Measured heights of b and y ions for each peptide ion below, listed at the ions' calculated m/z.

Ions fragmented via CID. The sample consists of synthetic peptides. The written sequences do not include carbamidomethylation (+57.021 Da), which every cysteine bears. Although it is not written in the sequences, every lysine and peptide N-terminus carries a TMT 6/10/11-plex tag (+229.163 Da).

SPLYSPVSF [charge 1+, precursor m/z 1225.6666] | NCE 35
449.239	6	y4
527.339	24	b3
536.271	3	y5
690.402	60	b4
699.335	1	y6
777.434	100	b5
812.419	5	y7
874.487	4	b6
909.472	38	y8
973.556	43	b7
1060.588	42	b8

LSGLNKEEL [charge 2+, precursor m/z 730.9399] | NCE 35
343.254	20	b1
430.286	12	b2
431.248	2	y5++
487.308	12	b3
536.350	14	b6++
559.816	2	y8++
600.392	69	b4
665.393	100	b8++
714.435	11	b5
747.445	9	y4
861.488	16	y5
974.572	6	y6
1031.593	21	y7
1118.625	53	y8

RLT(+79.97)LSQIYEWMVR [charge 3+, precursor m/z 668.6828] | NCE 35
193.639	4	b1++
250.181	6	b2++
274.187	4	y2
296.157	2	y4++
340.688	21	b3++
360.679	5	y5++
386.271	5	b1
397.230	15	b4++
405.228	10	y3
440.746	35	b5++
442.210	13	y6++
498.752	18	y7++
499.355	7	b2
504.776	27	b6++
561.318	55	b7++
562.781	21	y8++
591.307	73	y4
606.298	68	y9++
642.849	100	b8++
662.840	6	y10++
680.369	5	b3
707.371	48	b9++
720.350	34	y5
753.347	2	y11++
793.453	6	b4
800.410	28	b10++
809.889	33	y12++
865.931	37	b11++
880.485	49	b5
883.413	94	y6
915.465	14	b12++
996.497	60	y7
1008.544	2	b6
1121.628	1	b7
1124.556	38	y8
1211.588	23	y9
1324.672	16	y10
1413.734	1	b9

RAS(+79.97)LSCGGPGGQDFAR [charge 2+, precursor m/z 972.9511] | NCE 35
386.271	18	b1
393.224	100	y3
424.206	3	y8++
452.717	2	y9++
457.308	11	b2
481.228	1	y10++
508.251	8	y4
561.243	1	y11++
598.278	3	b9++
604.759	3	y12++
624.307	11	b3
626.789	3	b10++
636.310	7	y5
655.300	4	b11++
661.301	3	y13++
693.331	12	y6
719.329	9	b12++
737.391	63	b4
744.800	16	y14++
750.353	6	y7
776.842	5	b13++
780.319	7	y15++
824.423	5	b5
847.406	51	y8
850.377	9	b14++
885.895	45	b15++
904.427	36	y9
961.449	17	y10
984.454	27	b6
1041.475	13	b7
1098.496	16	b8
1121.479	26	y11
1195.549	2	b9
1208.511	42	y12
1252.571	5	b10
1309.592	4	b11
1321.595	27	y13
1437.651	7	b12
1488.594	11	y14
1552.678	38	b13
1559.631	6	y15
1699.746	5	b14
1770.783	8	b15

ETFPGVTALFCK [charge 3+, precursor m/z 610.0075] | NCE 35
268.657	2	y2++
342.191	14	y3++
376.276	43	y1
398.733	7	y4++
434.252	4	y5++
460.260	2	b2
484.775	4	y6++
536.306	100	y2
562.820	4	y8++
683.375	87	y3
684.881	32	y10++
704.382	4	b4
735.405	27	y11++
761.403	7	b5
796.459	18	y4
860.472	7	b6
867.496	2	y5
961.519	2	b7
1032.556	11	b8
1145.640	5	b9

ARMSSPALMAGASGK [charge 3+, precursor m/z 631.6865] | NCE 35
260.668	2	y3++
301.207	1	b1
360.216	2	y6++
376.276	12	y1
381.710	2	b5++
425.736	2	y7++
430.237	2	b6++
433.297	37	y2
457.308	2	b2
465.755	10	b7++
482.278	2	y8++
520.329	53	y3
522.297	43	b8++
566.323	4	y10++
587.817	100	b9++
588.349	21	b3
591.366	24	y4
609.839	29	y11++
623.336	25	b10++
648.388	61	y5
651.847	68	b11++
653.355	14	y12++
675.381	1	b4
687.365	68	b12++
719.425	34	y6
730.881	47	b13++
759.392	7	b14++
762.413	3	b5
850.465	10	y7
859.466	4	b6
930.503	8	b7
963.549	1	y8
1043.587	12	b8
1174.627	4	b9
1245.665	1	b10